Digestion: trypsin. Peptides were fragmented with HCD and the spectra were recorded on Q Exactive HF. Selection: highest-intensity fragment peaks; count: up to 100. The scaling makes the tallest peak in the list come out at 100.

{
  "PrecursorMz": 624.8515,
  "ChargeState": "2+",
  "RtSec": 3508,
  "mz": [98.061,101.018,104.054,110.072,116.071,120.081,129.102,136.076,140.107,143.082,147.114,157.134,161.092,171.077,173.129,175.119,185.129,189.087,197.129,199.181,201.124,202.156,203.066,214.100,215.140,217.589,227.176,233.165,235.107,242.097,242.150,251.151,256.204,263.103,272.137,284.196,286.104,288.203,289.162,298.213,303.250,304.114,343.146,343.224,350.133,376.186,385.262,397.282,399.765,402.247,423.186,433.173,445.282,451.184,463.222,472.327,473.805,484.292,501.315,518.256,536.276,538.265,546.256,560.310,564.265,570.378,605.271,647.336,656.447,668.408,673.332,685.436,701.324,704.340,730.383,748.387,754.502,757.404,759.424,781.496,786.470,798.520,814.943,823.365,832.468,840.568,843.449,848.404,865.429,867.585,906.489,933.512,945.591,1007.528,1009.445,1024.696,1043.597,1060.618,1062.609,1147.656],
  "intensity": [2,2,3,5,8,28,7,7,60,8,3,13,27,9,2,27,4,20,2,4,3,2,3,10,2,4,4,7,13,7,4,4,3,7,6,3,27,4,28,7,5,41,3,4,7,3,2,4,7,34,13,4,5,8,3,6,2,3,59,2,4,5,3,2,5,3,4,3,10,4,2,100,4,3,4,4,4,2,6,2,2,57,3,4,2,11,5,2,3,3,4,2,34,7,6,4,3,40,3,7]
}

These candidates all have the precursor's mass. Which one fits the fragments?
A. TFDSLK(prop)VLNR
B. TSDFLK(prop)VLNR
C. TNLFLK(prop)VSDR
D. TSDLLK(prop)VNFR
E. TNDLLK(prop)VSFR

TSDFLK(prop)VLNR, choice B. b and y ions with a match: 12 for A, 16 for B, 2 for C, 6 for D and 2 for E.

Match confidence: 0.90
Annotated peaks:
685.436 y5
501.315 y4
798.520 y6
304.114 b3
1060.618 y8
402.247 y3
945.591 y7
120.081 immonium F
289.162 y2
161.092 a2
175.119 y1
286.104 b3-H2O
189.087 b2
423.186 a4
235.107 DF-CO internal
171.077 b2-H2O
451.184 b4
263.103 DF internal
350.133 SDF internal
298.213 LK(prop) internal
1147.656 y9
399.765 y6++
272.137 y2-NH3
445.282 FLK(prop) internal
564.265 b5
397.282 LK(prop)V internal
536.276 a5
668.408 y5-NH3
433.173 b4-H2O
730.383 b6-H2O
343.224 y5++
748.387 b6
546.256 b5-H2O
484.292 y4-NH3
284.196 K(prop)V internal
256.204 K(prop)V-CO internal
203.066 SD internal
376.186 DFL internal
463.222 SDFL internal
1043.597 y8-NH3
560.310 DFLK(prop) internal
781.496 y6-NH3